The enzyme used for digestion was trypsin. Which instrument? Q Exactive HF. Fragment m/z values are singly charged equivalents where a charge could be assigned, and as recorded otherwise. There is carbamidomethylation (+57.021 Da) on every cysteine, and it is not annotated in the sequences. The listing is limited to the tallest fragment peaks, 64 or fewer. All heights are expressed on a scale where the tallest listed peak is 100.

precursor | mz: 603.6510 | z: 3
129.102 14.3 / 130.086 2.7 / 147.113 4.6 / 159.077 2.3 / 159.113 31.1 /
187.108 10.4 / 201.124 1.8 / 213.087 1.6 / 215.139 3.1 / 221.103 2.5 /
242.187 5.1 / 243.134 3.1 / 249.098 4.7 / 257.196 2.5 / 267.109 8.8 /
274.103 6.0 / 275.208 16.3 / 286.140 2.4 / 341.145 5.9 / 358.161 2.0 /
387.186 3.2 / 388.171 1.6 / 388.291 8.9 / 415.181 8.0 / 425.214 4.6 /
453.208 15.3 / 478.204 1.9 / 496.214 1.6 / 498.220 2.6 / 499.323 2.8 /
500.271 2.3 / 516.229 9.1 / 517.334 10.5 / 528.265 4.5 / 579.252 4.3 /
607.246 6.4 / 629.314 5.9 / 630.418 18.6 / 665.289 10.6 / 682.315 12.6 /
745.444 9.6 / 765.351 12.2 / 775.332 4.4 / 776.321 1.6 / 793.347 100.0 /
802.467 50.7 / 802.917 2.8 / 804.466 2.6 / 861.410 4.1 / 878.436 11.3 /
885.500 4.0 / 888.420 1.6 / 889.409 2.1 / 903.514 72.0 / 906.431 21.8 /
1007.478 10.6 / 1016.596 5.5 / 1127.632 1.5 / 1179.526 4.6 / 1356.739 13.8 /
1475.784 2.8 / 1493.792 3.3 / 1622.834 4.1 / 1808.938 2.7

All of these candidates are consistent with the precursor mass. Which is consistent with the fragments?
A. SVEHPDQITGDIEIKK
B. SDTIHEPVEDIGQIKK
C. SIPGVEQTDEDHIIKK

The peptide is SVEHPDQITGDIEIKK (A).

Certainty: firm, 99%
Peaks accounted for: 129.102 = y1-H2O+, 130.086 = y1-NH3+, 147.113 = y1+, 159.077 = TG internal, 159.113 = a2+, 187.108 = b2+, 213.087 = PD internal, 215.139 = IT internal, 242.187 = IK internal, 243.134 = IE internal, 249.098 = EH-H2O internal, 257.196 = y2-H2O+, 267.109 = EH internal, 274.103 = TGD internal, 275.208 = y2+, 286.140 = GDI internal, 341.145 = PDQ internal, 358.161 = DIE internal, 387.186 = ITGD internal, 388.171 = b7-H2O++, 388.291 = y3+, 415.181 = GDIE internal, 425.214 = a4+, 453.208 = b4+, 478.204 = HPDQ internal, 499.323 = y4-H2O+, 517.334 = y4+, 630.418 = y5+, 665.289 = b6+, 745.444 = y6+, 765.351 = a7+, 775.332 = b7-H2O+, 776.321 = b7-NH3+, 793.347 = b7+, 802.467 = y7+, 802.917 = y14-H2O++, 878.436 = a8+, 885.500 = y8-H2O+, 888.420 = b8-H2O+, 889.409 = b8-NH3+, 903.514 = y8+, 906.431 = b8+, 1007.478 = b9+, 1016.596 = y9+, 1127.632 = y10-NH3+, 1179.526 = b11+, 1356.739 = y12+, 1475.784 = y13-H2O+, 1493.792 = y13+, 1622.834 = y14+, 1808.938 = precursor+